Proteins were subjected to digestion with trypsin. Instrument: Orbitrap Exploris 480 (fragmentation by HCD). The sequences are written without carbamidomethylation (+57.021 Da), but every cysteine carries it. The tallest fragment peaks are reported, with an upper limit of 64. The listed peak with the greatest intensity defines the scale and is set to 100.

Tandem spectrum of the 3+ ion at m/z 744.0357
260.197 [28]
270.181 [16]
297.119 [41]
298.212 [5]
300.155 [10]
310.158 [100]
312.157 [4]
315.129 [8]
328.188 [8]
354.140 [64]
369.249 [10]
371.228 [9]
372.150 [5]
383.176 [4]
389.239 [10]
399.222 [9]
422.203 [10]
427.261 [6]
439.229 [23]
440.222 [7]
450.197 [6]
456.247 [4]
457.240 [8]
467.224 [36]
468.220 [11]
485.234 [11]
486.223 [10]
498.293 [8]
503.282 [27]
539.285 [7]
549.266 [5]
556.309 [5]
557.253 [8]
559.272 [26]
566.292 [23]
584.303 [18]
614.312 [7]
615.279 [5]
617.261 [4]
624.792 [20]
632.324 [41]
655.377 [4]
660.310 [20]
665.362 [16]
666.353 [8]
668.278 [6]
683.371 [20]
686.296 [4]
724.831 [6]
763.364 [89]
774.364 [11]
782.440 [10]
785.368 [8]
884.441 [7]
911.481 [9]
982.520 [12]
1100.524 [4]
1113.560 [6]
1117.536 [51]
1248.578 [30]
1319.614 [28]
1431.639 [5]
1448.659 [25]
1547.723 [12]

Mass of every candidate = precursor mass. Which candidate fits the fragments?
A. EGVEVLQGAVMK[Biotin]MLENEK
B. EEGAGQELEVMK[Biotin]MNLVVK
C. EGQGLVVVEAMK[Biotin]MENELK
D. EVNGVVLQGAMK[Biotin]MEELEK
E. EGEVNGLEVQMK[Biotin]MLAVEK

C = EGQGLVVVEAMK[Biotin]MENELK. Counting the matched b and y ions gives 8 for A, 0 for B, 24 for C, 1 for D and 0 for E.

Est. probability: 90%
Peak labels: y2 = 260.197, int. GLV = 270.181, b3-H2O = 297.119, int. VVV = 298.212, int. VEA = 300.155, b3 = 315.129, int. VVE = 328.188, b4-H2O = 354.140, int. GLVV = 369.249, y3-H2O = 371.228, b4 = 372.150, y3 = 389.239, int. VVEA = 399.222, a5 = 457.240, b5-H2O = 467.224, b5 = 485.234, int. MK[Biotin] = 486.223, y4 = 503.282, a6 = 556.309, int. AMK[Biotin] = 557.253, y7++ = 559.272, b6-H2O = 566.292, b6 = 584.303, y5-H2O = 614.312, int. MK[Biotin]M = 617.261, y8++ = 624.792, y5 = 632.324, a7 = 655.377, y9++ = 660.310, b7-H2O = 665.362, b7 = 683.371, int. EAMK[Biotin] = 686.296, y10++ = 724.831, y6 = 763.364, y11++ = 774.364, b8 = 782.440, b9 = 911.481, b10 = 982.520, b11 = 1113.560, y7 = 1117.536, y8 = 1248.578, y9 = 1319.614, y10-NH3 = 1431.639, y10 = 1448.659, y11 = 1547.723